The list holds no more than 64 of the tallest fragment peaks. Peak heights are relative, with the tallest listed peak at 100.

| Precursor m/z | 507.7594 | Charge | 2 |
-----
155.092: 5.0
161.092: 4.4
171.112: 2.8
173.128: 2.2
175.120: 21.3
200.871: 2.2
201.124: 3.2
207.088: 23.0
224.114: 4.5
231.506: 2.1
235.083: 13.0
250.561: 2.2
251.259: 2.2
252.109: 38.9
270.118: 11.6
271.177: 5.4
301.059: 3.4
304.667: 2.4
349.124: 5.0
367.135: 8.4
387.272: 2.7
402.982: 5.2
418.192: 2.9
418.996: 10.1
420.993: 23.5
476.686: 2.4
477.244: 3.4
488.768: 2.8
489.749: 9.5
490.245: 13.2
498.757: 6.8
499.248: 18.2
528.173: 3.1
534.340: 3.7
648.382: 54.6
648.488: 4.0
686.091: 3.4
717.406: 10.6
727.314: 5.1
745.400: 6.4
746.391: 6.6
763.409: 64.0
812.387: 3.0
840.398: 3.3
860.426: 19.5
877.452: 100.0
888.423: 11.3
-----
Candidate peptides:
* HNN[Deamidated]GGFVLR (very high, 99%)
Modifications: deamidation on N3; Chemical formula: C44H67N15O13; Calculated monoisotopic mass: 1013.5043 Da; Precursor mass error: -0.0 ppm; Bond coverage: 7 of 8; Taxon: Aquifex aeolicus; Precursor neutral mass: 1013.504 Da
Peak annotations: 175.120: y1 +R, 387.272: y3 +VL, 534.340: y4 +F, 648.382: y6 +GG, 763.409: y7 +N[Deamidated], 877.452: y8 +N, 252.109: b2 +HN, 367.135: b3 +N[Deamidated], 727.314: b7, 840.398: b8 +L, 271.177: y2-NH3, 860.426: y8-NH3, 235.083: b2-NH3, 349.124: b3-H2O, 224.114: a2, 498.757: p-H2O++, 499.248: p-NH3++

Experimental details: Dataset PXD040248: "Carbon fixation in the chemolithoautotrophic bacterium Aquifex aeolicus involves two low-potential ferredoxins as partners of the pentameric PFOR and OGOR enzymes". The sample material stems from Aquifex aeolicus. The sample: strain: VF5; material: cells; medium: SME mineral medium with H2/CO2 and thiosulfate; time: late exponential phase; extract: soluble fraction. The enzyme used for digestion was trypsin. MS instrument: Q Exactive | fragmentation: HCD.